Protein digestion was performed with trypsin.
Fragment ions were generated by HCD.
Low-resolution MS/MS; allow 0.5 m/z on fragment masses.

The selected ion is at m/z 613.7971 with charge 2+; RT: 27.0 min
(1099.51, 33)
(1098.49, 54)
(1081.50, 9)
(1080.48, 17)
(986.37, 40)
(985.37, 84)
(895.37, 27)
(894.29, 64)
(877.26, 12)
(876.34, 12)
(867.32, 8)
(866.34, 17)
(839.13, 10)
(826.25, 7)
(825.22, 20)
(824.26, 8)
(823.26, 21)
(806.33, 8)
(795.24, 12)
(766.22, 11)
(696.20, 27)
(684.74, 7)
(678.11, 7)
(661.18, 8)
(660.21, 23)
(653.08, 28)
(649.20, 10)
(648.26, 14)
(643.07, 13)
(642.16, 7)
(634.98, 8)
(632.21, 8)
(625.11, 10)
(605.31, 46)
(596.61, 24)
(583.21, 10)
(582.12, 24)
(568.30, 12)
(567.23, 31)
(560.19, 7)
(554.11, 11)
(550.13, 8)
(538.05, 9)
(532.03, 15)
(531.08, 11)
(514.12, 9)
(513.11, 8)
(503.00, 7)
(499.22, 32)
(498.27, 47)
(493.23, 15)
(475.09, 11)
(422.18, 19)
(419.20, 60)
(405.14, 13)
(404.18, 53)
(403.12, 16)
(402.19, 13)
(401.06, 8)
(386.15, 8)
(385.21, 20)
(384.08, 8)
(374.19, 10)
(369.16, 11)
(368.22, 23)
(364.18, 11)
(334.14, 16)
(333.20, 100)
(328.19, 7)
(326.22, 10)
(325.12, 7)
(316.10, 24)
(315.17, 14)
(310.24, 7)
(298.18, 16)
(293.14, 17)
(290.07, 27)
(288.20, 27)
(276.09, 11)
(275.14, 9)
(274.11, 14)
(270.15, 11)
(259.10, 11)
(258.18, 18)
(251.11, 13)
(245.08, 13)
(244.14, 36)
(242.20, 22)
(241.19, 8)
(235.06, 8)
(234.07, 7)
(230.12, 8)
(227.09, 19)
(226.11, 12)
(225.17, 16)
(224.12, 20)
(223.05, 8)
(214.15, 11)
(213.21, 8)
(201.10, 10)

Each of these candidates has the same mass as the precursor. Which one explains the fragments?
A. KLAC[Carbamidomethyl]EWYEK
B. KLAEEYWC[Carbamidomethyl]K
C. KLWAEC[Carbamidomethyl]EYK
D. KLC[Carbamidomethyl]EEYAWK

Selected: D, KLC[Carbamidomethyl]EEYAWK. The counts of b and y ions that match are 8 for A, 7 for B, 10 for C and 16 for D.

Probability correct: 0.99
Assigned peaks:
a2: 214.15
b2-H2O: 224.12
b2: 242.20
y2-H2O: 315.17
y2-NH3: 316.10
y2: 333.20
a3: 374.19
b3-H2O: 384.08
b3-NH3: 385.21
b3: 402.19
y3: 404.18
y3 iso1: 405.14
y7++: 493.23
b4-H2O: 513.11
b4-NH3: 514.12
b4: 531.08
y4: 567.23
y4 iso1: 568.30
a5: 632.21
b5-H2O: 642.16
b5: 660.21
b5 iso1: 661.18
y5: 696.20
b6-NH3: 806.33
b6: 823.26
b6 iso1: 824.26
y6: 825.22
y6 iso1: 826.25
b7-H2O: 876.34
b7-NH3: 877.26
b7: 894.29
b7 iso1: 895.37
y7: 985.37
y7 iso1: 986.37
b8: 1080.48
b8 iso1: 1081.50
y8: 1098.49
y8 iso1: 1099.51